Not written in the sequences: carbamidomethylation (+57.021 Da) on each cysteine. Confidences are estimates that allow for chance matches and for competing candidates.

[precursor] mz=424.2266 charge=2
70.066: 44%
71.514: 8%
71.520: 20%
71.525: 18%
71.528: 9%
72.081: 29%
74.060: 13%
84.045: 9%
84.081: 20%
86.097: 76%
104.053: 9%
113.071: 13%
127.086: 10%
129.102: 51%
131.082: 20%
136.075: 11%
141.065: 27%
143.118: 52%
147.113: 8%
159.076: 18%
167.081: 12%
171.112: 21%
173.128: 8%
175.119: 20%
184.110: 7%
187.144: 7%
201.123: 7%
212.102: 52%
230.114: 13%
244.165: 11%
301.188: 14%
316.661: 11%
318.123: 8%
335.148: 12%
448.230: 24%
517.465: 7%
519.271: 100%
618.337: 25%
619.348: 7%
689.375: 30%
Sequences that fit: {"GTAVAICR": "90%"}
PTMs: only the fixed ones
Monoisotopic mass: 846.4382 Da
Intensity explained: 64%
Precursor neutral mass: 846.439 Da
What each peak is:
- y1, 175.119
- y2, 335.148
- y3, 448.230
- y4, 519.271
- y5, 618.337
- y6, 689.375
- b2, 159.076
- b3, 230.114
- y2-NH3, 318.123
- b2-H2O, 141.065
- b3-H2O, 212.102
- a2, 131.082
- int(AV-CO), 143.118
- int(AV), 171.112
- imm(V), 72.081
- imm(T), 74.060
- imm(L/I), 86.097
- y5 isotope, 619.348

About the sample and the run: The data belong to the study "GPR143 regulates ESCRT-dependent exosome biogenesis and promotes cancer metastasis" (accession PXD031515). The sample comes from Homo sapiens. The study asks how the atypical GPCR GPR143 controls ESCRT-dependent exosome biogenesis and exosome cargo in cancer cells. Proteins from either purified exosomes or GPR143-FLAG immunoprecipitates were separated by SDS gel, sliced and analysed by LC-MS/MS. The runs appear to compare GPR143-overexpressing samples (O) with vector controls (V), two samples each cut into nine gel slices. Spectra were acquired on Q Exactive.